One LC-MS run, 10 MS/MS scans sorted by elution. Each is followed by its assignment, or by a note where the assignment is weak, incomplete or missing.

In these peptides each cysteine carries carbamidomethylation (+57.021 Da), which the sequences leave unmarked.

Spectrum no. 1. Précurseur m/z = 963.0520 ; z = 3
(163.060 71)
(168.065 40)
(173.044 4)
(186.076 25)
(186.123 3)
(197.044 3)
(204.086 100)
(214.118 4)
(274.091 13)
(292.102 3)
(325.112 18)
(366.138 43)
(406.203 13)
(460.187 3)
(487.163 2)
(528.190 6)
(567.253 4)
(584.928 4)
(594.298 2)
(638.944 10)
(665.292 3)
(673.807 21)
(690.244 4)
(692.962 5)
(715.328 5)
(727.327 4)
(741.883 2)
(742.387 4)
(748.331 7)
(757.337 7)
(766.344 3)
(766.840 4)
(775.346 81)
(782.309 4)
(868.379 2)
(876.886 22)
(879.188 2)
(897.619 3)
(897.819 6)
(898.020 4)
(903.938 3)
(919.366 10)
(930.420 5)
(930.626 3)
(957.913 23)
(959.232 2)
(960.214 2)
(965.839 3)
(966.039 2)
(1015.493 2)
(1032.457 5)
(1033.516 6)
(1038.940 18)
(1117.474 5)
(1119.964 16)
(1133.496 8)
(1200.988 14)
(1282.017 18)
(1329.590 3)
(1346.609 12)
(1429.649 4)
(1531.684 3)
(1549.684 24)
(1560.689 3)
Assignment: NVTLHCTDGSSR, glycosylated (about 1541 Da of glycan, composition uncertain) (confidence 90%)
What each peak is: 168.065 ox HexNAc-2H2O, 186.076 ox HexNAc-H2O, 186.123 a2, 204.086 ox HexNAc, 214.118 b2, 366.138 ox HexHexNAc, 406.203 y4, 460.187 y8++, 528.190 ox Hex2HexNAc, 567.253 y10++, 584.928 Y2+++, 638.944 Y3+++, 673.807 Y0++, 692.962 Y4+++, 775.346 Y1++, 782.309 y7, 876.886 Y2++, 919.366 y8, 957.913 Y3++, 1032.457 y9, 1038.940 Y4++, 1119.964 Y5++, 1133.496 y10, 1346.609 Y0, 1549.684 Y1

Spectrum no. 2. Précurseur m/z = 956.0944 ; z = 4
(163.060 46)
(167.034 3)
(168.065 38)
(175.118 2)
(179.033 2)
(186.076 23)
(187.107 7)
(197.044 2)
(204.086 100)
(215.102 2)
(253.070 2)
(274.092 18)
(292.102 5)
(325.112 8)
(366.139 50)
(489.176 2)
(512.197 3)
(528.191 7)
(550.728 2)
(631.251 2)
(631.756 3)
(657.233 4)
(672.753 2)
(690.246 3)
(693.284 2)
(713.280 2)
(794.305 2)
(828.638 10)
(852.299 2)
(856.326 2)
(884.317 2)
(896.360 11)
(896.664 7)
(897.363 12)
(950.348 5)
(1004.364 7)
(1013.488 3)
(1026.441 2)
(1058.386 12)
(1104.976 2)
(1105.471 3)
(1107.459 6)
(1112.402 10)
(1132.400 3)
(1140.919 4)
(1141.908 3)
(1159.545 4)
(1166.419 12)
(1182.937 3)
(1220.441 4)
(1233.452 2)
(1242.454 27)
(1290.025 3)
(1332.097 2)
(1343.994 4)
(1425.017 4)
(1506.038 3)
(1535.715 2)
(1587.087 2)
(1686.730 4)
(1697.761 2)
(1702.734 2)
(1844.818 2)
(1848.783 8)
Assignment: DVECGEGHFCHDNQTCCR, glycosylated (about 1541 Da of glycan, composition uncertain) (confidence 90%)
What each peak is: 168.065 ox HexNAc-2H2O, 175.118 y1, 186.076 ox HexNAc-H2O, 187.107 a2, 204.086 ox HexNAc, 215.102 b2, 366.139 ox HexHexNAc, 512.197 y11+++, 528.191 ox Hex2HexNAc, 690.246 b6, 828.638 Y1+++, 852.299 y13-NH3++, 856.326 a8, 884.317 b8, 950.348 Y3+++, 1004.364 Y4+++, 1058.386 Y5+++, 1140.919 Y0++, 1242.454 Y1++, 1343.994 Y2++, 1425.017 Y3++, 1506.038 Y4++, 1587.087 Y5++

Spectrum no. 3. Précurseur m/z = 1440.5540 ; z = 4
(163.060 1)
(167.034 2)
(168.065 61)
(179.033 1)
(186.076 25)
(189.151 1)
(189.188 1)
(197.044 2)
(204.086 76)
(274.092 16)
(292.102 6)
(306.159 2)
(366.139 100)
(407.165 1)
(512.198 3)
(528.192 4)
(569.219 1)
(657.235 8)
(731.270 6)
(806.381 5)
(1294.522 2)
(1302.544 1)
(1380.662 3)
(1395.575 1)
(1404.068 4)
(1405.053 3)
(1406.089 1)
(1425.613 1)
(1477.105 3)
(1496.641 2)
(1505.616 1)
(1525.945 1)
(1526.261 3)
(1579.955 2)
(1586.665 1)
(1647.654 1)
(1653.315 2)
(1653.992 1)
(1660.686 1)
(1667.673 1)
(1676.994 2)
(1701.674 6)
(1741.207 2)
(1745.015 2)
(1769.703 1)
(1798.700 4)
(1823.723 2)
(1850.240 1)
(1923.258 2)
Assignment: no reliable match

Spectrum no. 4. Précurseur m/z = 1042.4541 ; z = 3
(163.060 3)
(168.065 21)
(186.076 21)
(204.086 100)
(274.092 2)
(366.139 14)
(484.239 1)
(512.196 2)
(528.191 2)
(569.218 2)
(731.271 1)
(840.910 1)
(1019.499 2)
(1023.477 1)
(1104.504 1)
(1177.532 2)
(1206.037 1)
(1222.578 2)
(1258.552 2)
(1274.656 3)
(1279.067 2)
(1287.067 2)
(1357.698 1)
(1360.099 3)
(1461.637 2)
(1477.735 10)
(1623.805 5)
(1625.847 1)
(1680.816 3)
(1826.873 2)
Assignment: none found

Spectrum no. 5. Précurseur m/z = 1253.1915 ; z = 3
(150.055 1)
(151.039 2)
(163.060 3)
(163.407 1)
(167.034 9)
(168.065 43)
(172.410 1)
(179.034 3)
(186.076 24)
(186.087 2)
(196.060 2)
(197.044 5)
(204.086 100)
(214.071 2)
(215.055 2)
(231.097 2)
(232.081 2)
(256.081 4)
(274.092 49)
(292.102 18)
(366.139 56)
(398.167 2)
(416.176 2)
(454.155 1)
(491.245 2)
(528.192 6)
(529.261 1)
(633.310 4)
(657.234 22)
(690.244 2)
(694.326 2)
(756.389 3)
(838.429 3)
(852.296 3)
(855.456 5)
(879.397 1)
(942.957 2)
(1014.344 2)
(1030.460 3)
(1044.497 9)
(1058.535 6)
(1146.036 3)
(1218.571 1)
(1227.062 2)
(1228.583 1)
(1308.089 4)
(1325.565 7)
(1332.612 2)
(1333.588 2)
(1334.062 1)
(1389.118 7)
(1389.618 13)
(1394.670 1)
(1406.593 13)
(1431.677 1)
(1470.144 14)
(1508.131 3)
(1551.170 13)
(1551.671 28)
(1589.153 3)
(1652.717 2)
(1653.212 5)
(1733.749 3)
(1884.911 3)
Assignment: GQTEIQVNCPPAVTENK plus an N-glycan near 1873 Da; its composition is open (confidence 90%)
What each peak is: 168.065 ox HexNAc-2H2O, 186.076 ox HexNAc-H2O, 186.087 b2, 204.086 ox HexNAc, 231.097 int. TE, 274.092 ox NeuAc-H2O, 292.102 ox NeuAc, 366.139 ox HexHexNAc, 398.167 b4-H2O, 416.176 b4, 491.245 y4, 528.192 ox Hex2HexNAc, 529.261 b5, 657.234 ox HexHexNAcNeuAc, 756.389 b7, 838.429 y8-NH3, 855.456 y8, 942.957 Y0++, 1030.460 b9, 1044.497 Y1++, 1146.036 Y2++, 1227.062 Y3++, 1308.089 Y4++, 1389.118 Y5++, 1389.618 Y5++ iso1, 1394.670 b13, 1884.911 Y0

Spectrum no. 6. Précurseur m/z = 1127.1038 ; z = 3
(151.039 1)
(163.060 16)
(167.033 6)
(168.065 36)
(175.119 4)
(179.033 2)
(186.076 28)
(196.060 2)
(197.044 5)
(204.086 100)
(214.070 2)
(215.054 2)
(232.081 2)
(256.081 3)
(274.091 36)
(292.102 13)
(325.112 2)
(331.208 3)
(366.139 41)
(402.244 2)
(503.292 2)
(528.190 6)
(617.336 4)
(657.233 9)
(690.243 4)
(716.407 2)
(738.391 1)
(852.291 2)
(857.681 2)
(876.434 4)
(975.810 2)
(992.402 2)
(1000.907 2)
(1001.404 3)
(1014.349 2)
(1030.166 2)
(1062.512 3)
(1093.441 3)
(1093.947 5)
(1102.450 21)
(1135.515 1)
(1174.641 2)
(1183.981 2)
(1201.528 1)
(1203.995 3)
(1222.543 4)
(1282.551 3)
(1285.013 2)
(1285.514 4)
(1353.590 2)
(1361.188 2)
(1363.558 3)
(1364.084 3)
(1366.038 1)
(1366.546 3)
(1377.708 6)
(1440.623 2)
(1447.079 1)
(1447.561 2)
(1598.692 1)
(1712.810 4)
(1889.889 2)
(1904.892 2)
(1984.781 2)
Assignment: QCNGTSMCWCVNTAGVR plus an N-glycan near 1378 Da; its composition is open (confidence 90%)
What each peak is: 168.065 ox HexNAc-2H2O, 175.119 y1, 186.076 ox HexNAc-H2O, 204.086 ox HexNAc, 331.208 y3, 366.139 ox HexHexNAc, 402.244 y4, 503.292 y5, 528.190 ox Hex2HexNAc, 617.336 y6, 716.407 y7, 876.434 y8, 1000.907 Y0++, 1001.404 Y0++ iso1, 1062.512 y9, 1102.450 Y1++, 1203.995 Y2++, 1222.543 y10, 1285.013 Y3++, 1285.514 Y3++ iso1, 1353.590 y11, 1366.038 Y4++, 1366.546 Y4++ iso1, 1440.623 y12, 1447.079 Y5++, 1598.692 y14

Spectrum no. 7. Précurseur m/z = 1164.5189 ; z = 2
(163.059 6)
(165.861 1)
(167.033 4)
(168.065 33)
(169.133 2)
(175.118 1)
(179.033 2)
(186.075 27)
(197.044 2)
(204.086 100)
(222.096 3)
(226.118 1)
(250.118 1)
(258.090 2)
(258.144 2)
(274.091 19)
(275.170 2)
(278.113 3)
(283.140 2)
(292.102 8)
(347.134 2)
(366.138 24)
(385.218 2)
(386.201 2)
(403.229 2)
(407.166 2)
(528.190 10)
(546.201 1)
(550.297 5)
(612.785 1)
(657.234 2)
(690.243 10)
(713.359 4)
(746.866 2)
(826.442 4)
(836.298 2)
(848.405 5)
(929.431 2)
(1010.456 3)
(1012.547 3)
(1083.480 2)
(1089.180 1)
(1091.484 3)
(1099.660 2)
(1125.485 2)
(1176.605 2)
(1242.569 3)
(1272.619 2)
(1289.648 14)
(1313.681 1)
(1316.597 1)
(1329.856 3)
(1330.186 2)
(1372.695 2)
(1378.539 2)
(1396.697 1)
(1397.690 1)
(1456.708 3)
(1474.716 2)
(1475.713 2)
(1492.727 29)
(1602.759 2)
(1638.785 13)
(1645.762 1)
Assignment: NYSVLYFQQK with an N-glycan of about 1038 Da, composition not settled (confidence 90%)
What each peak is: 168.065 ox HexNAc-2H2O, 186.075 ox HexNAc-H2O, 204.086 ox HexNAc, 250.118 a2, 258.144 y2-NH3, 275.170 y2, 278.113 b2, 347.134 b3-H2O, 366.138 ox HexHexNAc, 385.218 y3-H2O, 386.201 y3-NH3, 403.229 y3, 528.190 ox Hex2HexNAc, 550.297 y4, 713.359 y5, 746.866 Y1++, 826.442 y6, 848.405 Y2++, 929.431 Y3++, 1010.456 Y4++, 1012.547 y8, 1091.484 Y5++, 1289.648 Y0, 1492.727 Y1, 1638.785 Y1+Fuc

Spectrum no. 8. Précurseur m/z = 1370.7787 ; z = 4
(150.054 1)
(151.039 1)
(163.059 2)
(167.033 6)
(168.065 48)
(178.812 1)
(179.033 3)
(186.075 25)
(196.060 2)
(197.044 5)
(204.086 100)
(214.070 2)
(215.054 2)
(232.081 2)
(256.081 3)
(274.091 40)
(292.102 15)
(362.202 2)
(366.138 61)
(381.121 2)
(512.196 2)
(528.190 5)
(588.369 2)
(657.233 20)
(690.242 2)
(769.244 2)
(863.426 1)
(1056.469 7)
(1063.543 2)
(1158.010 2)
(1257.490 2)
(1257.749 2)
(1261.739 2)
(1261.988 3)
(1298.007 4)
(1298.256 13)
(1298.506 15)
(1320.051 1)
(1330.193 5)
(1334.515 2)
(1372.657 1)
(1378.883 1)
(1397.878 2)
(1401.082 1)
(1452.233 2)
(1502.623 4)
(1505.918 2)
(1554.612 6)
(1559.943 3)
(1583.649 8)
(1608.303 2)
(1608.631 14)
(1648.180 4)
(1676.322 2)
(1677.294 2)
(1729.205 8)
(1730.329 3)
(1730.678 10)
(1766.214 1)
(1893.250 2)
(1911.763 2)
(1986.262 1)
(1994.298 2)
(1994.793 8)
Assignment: unknown

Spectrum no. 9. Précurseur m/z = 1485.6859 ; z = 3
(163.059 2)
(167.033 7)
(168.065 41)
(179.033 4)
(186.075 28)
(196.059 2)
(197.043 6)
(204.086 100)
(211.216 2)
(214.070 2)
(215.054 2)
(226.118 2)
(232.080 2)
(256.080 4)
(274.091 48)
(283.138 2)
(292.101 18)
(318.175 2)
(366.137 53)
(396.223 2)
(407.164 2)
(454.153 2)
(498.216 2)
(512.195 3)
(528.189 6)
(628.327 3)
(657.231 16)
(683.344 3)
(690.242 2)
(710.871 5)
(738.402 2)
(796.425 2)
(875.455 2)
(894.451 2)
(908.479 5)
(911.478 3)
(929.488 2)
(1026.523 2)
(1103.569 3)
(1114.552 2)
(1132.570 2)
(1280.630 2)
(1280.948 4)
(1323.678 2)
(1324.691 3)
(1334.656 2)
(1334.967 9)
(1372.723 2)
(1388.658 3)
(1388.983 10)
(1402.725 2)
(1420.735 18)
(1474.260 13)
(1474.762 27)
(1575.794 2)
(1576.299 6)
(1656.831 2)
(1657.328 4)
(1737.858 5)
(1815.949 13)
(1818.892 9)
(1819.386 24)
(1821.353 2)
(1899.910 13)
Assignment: IADTNITSIPQGLPPSLTELHLDGNK with an N-glycan of about 1711 Da, composition not settled (confidence 90%)
What each peak is: 168.065 ox HexNAc-2H2O, 186.075 ox HexNAc-H2O, 204.086 ox HexNAc, 226.118 int. PQ, 274.091 ox NeuAc-H2O, 283.138 int. PQG, 292.101 ox NeuAc, 318.175 y3, 366.137 ox HexHexNAc, 396.223 int. IPQG, 498.216 b5-NH3, 528.189 ox Hex2HexNAc, 628.327 b6, 657.231 ox HexHexNAcNeuAc, 683.344 y6, 710.871 y13++, 796.425 y7, 908.479 y17++, 911.478 b9-H2O, 929.488 b9, 1026.523 y9, 1323.678 y12, 1324.691 b13, 1372.723 Y0++, 1402.725 y13-H2O, 1420.735 y13, 1474.260 Y1++, 1474.762 Y1++ iso1, 1575.794 Y2++, 1576.299 Y2++ iso1, 1656.831 Y3++, 1657.328 Y3++ iso1, 1737.858 Y4++, 1815.949 y17

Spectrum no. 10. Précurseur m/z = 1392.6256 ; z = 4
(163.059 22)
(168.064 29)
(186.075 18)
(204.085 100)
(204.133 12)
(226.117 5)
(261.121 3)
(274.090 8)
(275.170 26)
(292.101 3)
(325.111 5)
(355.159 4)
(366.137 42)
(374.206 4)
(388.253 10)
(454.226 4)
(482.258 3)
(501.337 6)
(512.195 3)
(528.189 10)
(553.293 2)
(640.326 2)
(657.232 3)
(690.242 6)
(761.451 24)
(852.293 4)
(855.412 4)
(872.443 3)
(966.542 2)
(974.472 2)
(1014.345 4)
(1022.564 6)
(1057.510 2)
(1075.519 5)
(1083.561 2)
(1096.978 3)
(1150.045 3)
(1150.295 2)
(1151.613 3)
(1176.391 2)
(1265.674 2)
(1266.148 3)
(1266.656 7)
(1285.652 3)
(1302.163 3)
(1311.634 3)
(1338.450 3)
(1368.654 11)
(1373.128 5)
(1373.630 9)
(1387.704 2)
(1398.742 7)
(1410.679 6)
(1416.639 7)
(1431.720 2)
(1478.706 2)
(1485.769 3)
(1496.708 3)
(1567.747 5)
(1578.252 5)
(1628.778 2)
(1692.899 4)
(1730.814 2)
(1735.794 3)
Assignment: no reliable match

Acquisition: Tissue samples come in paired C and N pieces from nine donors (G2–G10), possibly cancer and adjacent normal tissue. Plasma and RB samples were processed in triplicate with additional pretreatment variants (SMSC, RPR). Proteins were subjected to digestion with trypsin. Acquired with HCD fragmentation.